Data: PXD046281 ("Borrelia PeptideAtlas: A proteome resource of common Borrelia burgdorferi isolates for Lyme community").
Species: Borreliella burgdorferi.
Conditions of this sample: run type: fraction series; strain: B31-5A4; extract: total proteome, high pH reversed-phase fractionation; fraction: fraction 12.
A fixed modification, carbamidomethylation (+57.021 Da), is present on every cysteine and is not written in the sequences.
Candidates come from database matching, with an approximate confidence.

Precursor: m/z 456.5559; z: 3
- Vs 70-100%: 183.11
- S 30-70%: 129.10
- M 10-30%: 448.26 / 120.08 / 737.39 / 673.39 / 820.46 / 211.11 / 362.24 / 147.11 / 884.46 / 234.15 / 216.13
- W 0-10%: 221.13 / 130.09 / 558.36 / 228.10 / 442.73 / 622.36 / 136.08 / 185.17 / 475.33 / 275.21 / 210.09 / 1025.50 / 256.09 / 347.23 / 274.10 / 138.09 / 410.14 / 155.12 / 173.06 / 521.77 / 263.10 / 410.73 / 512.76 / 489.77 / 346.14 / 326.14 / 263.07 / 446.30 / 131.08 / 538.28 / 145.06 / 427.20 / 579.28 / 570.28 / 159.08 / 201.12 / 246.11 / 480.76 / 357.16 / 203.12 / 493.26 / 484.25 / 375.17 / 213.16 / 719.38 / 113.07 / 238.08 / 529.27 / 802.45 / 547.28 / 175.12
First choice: [Glu->pyro-Glu]-EVDGTFDM[Oxidation]ISKK
Confidence in the match: 0.99
Next best: none in contention
Modified residues: cyclisation to pyroglutamate on the N-terminus and oxidation on M8
Formula: C59H94N14O21S
Error: +1.5 ppm
Share of listed intensity explained: 76%
Bonds covered: 10 of 11
Neutral mass: 1366.646 Da
Peak annotations: a2 at 183.11; y1-H2O at 129.10; imm(F) at 120.08; y6 at 737.39; y6-CH4SO at 673.39; y7-CH4SO at 820.46; b2 at 211.11; y3 at 362.24; y1 at 147.11; y7 at 884.46; int SK at 216.13; y1-NH3 at 130.09; y5-CH4SO at 558.36; y7++ at 442.73; y5 at 622.36; y4 at 475.33; y2 at 275.21; y9-NH3 at 1025.50; int DGT-H2O at 256.09; int DGT at 274.10; int FDM[Oxidation] at 410.14; int DG at 173.06; y9++ at 521.77; int FD at 263.10; y7-CH4SO++ at 410.73; y9-H2O++ at 512.76; y9-CH4SO++ at 489.77; b3 at 326.14; int DM[Oxidation] at 263.07; int GT-CO at 131.08; int DG-CO at 145.06; y10++ at 579.28; y10-H2O++ at 570.28; int GT at 159.08; int IS at 201.12; y8++ at 493.26; y8-H2O++ at 484.25; y6-H2O at 719.38; y10-CH4SO++ at 547.28